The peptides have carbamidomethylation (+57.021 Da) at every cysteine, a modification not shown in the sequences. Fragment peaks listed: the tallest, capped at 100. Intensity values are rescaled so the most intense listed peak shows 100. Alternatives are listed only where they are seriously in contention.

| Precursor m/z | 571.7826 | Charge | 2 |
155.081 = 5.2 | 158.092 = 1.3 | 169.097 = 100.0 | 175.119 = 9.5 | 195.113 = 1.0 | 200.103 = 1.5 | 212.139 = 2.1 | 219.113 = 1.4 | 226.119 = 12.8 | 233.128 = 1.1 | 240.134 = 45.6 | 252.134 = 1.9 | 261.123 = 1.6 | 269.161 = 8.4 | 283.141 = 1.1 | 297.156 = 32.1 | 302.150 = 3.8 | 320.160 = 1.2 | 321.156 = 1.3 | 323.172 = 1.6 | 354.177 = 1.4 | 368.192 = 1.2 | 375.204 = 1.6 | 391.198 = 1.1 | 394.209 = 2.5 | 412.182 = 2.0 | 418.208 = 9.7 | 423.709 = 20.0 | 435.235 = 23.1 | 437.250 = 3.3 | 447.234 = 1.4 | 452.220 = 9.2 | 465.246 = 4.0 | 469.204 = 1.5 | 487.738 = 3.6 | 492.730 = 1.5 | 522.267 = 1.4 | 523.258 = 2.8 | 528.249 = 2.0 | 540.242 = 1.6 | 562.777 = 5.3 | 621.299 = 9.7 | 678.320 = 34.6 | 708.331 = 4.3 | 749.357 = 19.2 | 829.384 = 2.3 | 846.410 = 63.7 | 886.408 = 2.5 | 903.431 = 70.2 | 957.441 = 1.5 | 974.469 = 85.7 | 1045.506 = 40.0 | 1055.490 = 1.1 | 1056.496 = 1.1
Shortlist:
  PAAGPAGGEPYR, 99%
Modifications: none; Formula: C50H75N15O16; Monoisotopic mass: 1141.5516 Da; Intensity explained: 96%; Cleavages seen: 9 of 11; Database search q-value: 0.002; From protein: Nibrin (NBN, O60934); Observed mass: 1141.551 Da; Order not shown by the fragments: G8-E9, P10-Y11
Peak identities: 175.119: y1 | 435.235: y3 | 621.299: y5 | 678.320: y6 | 749.357: y7 | 846.410: y8 | 423.709: y8 2+ | 903.431: y9 | 452.220: y9 2+ | 974.469: y10 | 487.738: y10 2+ | 1045.506: y11 | 523.258: y11 2+ | 169.097: b2 | 240.134: b3 | 297.156: b4 | 394.209: b5 | 465.246: b6 | 522.267: b7 | 708.331: b9 | 158.092: y1-NH3 | 321.156: y2-NH3 | 418.208: y3-NH3 | 829.384: y8-NH3 | 886.408: y9-NH3 | 957.441: y10-NH3 | 447.234: b6-H2O | 212.139: a3 | 269.161: a4 | 437.250: a6 | 562.777: parent-H2O 2+ | 155.081: GP internal | 200.103: AAG internal | 226.119: AGP internal | 233.128: PY-CO internal | 261.123: PY internal | 283.141: GPAG internal | 412.182: PAGGE internal

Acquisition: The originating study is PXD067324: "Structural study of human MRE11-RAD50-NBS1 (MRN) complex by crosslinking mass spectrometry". Sample organism: Homo sapiens. Recorded for this sample: material: purified recombinant MRN complex with ATM and DNA; strain: Expi293F (expression host); treatment: BS3 crosslinking with 80 bp dsDNA, ATP and ATM; extract: in-gel trypsin digest. Digestion of the proteins employed trypsin. Spectra were acquired on Orbitrap Exploris 480. Processing: isotope clusters collapsed and converted to charge 1; other peaks left as measured.